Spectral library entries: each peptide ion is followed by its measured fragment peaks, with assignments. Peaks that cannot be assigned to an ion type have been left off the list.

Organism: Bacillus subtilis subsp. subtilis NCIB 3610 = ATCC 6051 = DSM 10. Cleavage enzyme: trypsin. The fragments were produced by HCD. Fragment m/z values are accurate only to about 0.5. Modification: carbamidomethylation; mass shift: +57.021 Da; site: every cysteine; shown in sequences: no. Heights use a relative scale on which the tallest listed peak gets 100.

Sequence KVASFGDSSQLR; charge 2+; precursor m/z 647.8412
210.10 -- 9 "b2-H2O", 228.15 -- 16 "b2", 271.23 -- 8 "a3", 281.10 -- 5 "b3-H2O", 282.17 -- 5 "b3-NH3"
288.17 -- 7 "y2", 299.17 -- 10 "b3", 358.09 -- 5 "a4", 386.26 -- 2 "b4", 486.15 -- 2 "y4-NH3"
503.27 -- 3 "y4", 505.15 -- 4 "a5", 533.20 -- 3 "b5", 590.25 -- 32 "y5 or b6", 705.20 -- 10 "y6 or b7"
762.25 -- 36 "y7", 763.30 -- 13 "y7 isotope", 909.37 -- 26 "y8", 910.47 -- 9 "y8 isotope", 978.35 -- 4 "y9-H2O"
979.50 -- 2 "y9-H2O isotope", 996.46 -- 39 "y9", 997.52 -- 11 "y9 isotope", 1049.47 -- 8 "y10-H2O", 1050.55 -- 4 "y10-H2O isotope"
1067.48 -- 100 "y10", 1068.49 -- 28 "y10 isotope", 1166.48 -- 29 "y11", 1167.57 -- 14 "y11 isotope"
Estimated probability: 0.99

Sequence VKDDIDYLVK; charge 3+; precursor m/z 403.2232
211.13 -- 5 "b2-NH3", 228.14 -- 41 "b2", 229.59 -- 49 "b4++", 246.20 -- 100 "y2", 277.13 -- 42 "b5-H2O++"
341.20 -- 17 "y3-H2O", 359.20 -- 99 "y3", 360.21 -- 16 "y3 isotope", 458.17 -- 94 "b4", 459.13 -- 32 "b4 isotope"
522.22 -- 74 "y4", 523.31 -- 20 "y4 isotope", 554.92 -- 16 "y9++", 571.20 -- 14 "b5", 572.25 -- 5 "b5 isotope"
637.27 -- 73 "y5", 638.33 -- 19 "y5 isotope", 686.27 -- 32 "b6", 687.24 -- 7 "b6 isotope", 849.32 -- 8 "b7"
Estimated probability: 0.99

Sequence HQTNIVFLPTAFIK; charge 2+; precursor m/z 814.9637
242.19 -- 9 "y2-H2O", 248.14 -- 17 "b2-H2O", 249.10 -- 52 "b2-NH3", 260.25 -- 30 "y2", 266.08 -- 100 "b2"
367.11 -- 12 "b3", 389.12 -- 15 "y3-H2O", 407.42 -- 32 "y3", 481.12 -- 18 "b4", 579.12 -- 8 "y5"
594.27 -- 33 "b5", 676.31 -- 72 "y6", 677.31 -- 20 "y6 isotope", 693.19 -- 22 "b6", 694.33 -- 8 "b6 isotope"
737.61 -- 8 "y13-H2O++", 789.31 -- 24 "y7", 790.36 -- 9 "y7 isotope", 806.19 -- 25 "precursor-H2O++", 840.33 -- 31 "b7"
841.41 -- 13 "b7 isotope", 936.44 -- 30 "y8", 937.49 -- 15 "y8 isotope", 953.53 -- 58 "b8", 954.69 -- 7 "b8 isotope"
1035.79 -- 41 "y9", 1148.64 -- 11 "y10"
Estimated probability: 0.99

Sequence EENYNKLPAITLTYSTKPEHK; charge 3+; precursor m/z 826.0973
266.06 -- 26 "y2-H2O", 284.15 -- 39 "y2", 373.14 -- 19 "b3", 510.24 -- 100 "y4", 511.20 -- 23 "y4 isotope"
586.85 -- 11 "b10++", 739.36 -- 15 "y6", 744.33 -- 15 "b13++", 793.33 -- 9 "y14++", 873.28 -- 34 "b7-H2O"
891.32 -- 41 "b7", 892.48 -- 9 "b7 isotope", 914.18 -- 13 "y16++", 989.42 -- 39 "y8", 990.28 -- 20 "y8 isotope"
1041.46 -- 12 "b9-H2O", 1059.40 -- 18 "b9", 1060.50 -- 10 "b9 isotope", 1090.45 -- 45 "y9", 1091.58 -- 20 "y9 isotope"
Estimated probability: 0.99

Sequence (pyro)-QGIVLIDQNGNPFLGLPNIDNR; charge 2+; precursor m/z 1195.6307
272.12 -- 2 "y2-NH3", 289.17 -- 23 "y2", 353.19 -- 18 "a4", 381.17 -- 49 "b4", 382.14 -- 16 "b4 isotope"
404.19 -- 13 "y3", 405.30 -- 3 "y3 isotope", 494.29 -- 53 "b5", 495.33 -- 15 "b5 isotope", 607.36 -- 26 "b6"
608.34 -- 6 "b6 isotope", 631.26 -- 4 "y5", 728.29 -- 100 "y6", 729.43 -- 51 "y6 isotope", 841.41 -- 8 "y7"
842.50 -- 5 "y7 isotope", 898.43 -- 36 "y8", 899.44 -- 21 "y8 isotope", 1011.56 -- 11 "y9", 1135.49 -- 3 "b11"
Estimated probability: 0.99

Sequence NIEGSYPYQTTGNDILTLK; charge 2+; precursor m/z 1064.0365
211.12 -- 15 "b2-NH3", 228.14 -- 100 "b2", 260.17 -- 19 "y2", 340.08 -- 12 "b3-NH3", 357.15 -- 57 "b3"
358.14 -- 18 "b3 isotope", 361.19 -- 50 "y3", 362.13 -- 17 "y3 isotope", 397.02 -- 16 "b4-NH3", 414.29 -- 19 "b4"
474.23 -- 42 "y4", 483.17 -- 48 "b5-H2O", 501.25 -- 29 "b5", 502.27 -- 11 "b5 isotope", 587.34 -- 36 "y5"
588.37 -- 12 "y5 isotope", 636.23 -- 12 "a6", 646.16 -- 24 "b6-H2O", 664.18 -- 14 "b6", 702.24 -- 15 "y6"
816.35 -- 16 "y7", 873.38 -- 37 "y8", 874.46 -- 27 "y8 isotope", 974.44 -- 38 "y9", 975.44 -- 29 "y9 isotope"
1075.58 -- 38 "y10"
Estimated probability: 0.99